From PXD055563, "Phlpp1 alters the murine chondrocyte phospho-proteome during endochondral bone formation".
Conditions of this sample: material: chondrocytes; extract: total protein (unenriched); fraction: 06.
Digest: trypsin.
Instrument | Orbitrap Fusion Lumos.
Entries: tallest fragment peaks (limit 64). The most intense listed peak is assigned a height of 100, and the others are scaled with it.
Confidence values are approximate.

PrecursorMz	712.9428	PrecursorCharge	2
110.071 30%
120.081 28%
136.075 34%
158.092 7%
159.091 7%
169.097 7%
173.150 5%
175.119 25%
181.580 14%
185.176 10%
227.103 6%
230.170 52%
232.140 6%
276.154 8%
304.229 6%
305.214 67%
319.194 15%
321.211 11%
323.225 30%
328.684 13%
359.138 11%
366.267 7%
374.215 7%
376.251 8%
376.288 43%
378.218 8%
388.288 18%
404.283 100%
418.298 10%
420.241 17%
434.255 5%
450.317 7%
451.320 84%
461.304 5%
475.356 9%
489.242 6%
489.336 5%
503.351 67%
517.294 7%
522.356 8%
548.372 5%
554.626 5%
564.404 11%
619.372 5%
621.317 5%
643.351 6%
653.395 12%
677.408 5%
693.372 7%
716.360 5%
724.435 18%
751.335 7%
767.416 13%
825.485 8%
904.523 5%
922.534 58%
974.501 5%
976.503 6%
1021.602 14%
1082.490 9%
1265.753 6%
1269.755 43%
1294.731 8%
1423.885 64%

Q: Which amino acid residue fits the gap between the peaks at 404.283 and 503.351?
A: The separation is 99.068, consistent with valine (V) at residue mass 99.068.

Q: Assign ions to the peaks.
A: 451.320 (y1), 564.404 (y2), 724.435 (y3), 825.485 (y4), 922.534 (y5), 1021.602 (y6), 404.283 (b1), 503.351 (b2), 904.523 (y5-H2O), 376.288 (a1), 475.356 (a2), 359.138 (int(PTC(cam))), 305.214 (tag ion)

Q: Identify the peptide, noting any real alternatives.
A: (tmtpro)-VVPTC(cam)LK(tmtpro)
Confidence: high, 99%

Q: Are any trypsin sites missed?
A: No.